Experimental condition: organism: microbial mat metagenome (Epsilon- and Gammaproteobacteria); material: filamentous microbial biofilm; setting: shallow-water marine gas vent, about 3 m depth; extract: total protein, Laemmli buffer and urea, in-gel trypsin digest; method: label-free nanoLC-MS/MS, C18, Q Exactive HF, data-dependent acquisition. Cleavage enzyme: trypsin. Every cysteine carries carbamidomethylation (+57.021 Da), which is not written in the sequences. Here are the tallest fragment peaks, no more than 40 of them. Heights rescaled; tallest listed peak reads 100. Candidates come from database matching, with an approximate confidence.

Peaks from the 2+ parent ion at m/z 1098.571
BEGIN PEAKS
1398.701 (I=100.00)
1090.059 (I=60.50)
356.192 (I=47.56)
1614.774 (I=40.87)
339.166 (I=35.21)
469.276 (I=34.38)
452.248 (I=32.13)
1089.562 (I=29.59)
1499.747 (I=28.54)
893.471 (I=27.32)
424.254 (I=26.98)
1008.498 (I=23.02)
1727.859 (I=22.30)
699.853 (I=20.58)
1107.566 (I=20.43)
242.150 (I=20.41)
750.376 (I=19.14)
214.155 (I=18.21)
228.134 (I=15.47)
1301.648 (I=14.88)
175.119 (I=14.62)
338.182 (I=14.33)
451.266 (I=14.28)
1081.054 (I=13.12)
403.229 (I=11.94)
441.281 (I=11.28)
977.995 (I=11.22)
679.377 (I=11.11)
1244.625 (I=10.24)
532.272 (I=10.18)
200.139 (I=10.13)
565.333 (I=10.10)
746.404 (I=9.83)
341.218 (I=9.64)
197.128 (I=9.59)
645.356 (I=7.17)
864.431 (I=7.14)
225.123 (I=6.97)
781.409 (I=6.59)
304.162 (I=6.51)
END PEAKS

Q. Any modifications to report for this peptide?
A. No.

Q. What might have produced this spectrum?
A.
* QINIIDTPGHVDFTIEVER (prob. 0.90)
* QINLIDTPGHVDFTIEVER (prob. 0.10)
The I/L forms fit the peaks equally well.

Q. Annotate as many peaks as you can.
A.
ion	m/z
y1	175.119
internal-IN-28	200.139
a2	214.155
b2-17	225.123
internal-IN	228.134
b2	242.150
y2	304.162
b3-18	338.182
b3-17	339.166
internal-INI	341.218
b3	356.192
y3	403.229
a4	441.281
b4-18	451.266
b4-17	452.248
b4	469.276
y4	532.272
b5-17	565.333
y5	645.356
b6-18	679.377
y12^2+	699.853
y6	746.404
y13^2+	750.376
b7-17	781.409
y15^2+	864.431
y7	893.471
y17^2+	977.995
y8	1008.498
b10	1089.562
prec-17^2+	1090.059
y9	1107.566
y10	1244.625
y11	1301.648
y12	1398.701
y13	1499.747
y14	1614.774
y15	1727.859

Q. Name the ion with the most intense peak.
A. The ion y12 gives the peak at m/z 1398.701; it corresponds to the last 12 residues (PGHVDFTIEVER), charge 1+.